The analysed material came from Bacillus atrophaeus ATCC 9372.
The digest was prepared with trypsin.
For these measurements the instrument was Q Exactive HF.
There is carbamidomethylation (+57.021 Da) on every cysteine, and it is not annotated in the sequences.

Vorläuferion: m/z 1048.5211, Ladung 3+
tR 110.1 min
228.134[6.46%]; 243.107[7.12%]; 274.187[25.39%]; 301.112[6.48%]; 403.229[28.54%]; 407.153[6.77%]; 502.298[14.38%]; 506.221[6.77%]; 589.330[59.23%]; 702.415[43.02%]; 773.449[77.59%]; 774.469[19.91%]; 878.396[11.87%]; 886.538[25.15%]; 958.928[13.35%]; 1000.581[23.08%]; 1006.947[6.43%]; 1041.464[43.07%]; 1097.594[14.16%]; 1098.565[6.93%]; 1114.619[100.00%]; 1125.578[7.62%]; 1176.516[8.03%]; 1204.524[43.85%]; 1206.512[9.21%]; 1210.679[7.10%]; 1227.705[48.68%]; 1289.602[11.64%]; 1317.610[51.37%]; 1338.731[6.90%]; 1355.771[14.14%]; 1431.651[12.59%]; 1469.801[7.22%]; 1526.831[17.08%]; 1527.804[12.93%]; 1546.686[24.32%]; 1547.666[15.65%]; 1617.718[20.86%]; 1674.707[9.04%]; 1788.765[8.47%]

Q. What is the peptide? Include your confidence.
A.
#1 AGYDVSREYYINDAGNQINNLALSVEVR: high

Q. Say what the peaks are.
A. 1114.619 = y10 | 773.449 = y7 | 589.330 = y5 | 1317.610 = b11 | 1227.705 = y11 | 1204.524 = b10 | 1041.464 = b9 | 702.415 = y6 | 403.229 = y3 | 274.187 = y2 | 886.538 = y8 | 1546.686 = b13 | 1000.581 = y9 | 1617.718 = b14 | 1526.831 = y14 | 502.298 = y4 | 1097.594 = y10-NH3 | 1355.771 = y12 | 958.928 = b17++ | 1431.651 = b12 | 878.396 = b8 | 1788.765 = b16 | 1469.801 = y13 | 243.107 = int NQ | 1210.679 = y11-NH3 | 1338.731 = y12-NH3 | 506.221 = b5 | 407.153 = b4 | 301.112 = int NDA | 228.134 = int IN | 1006.947 = b18-NH3++

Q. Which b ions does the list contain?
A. b4, b5, b8, b9, b10, b11, b12, b13, b14, b16 and b17.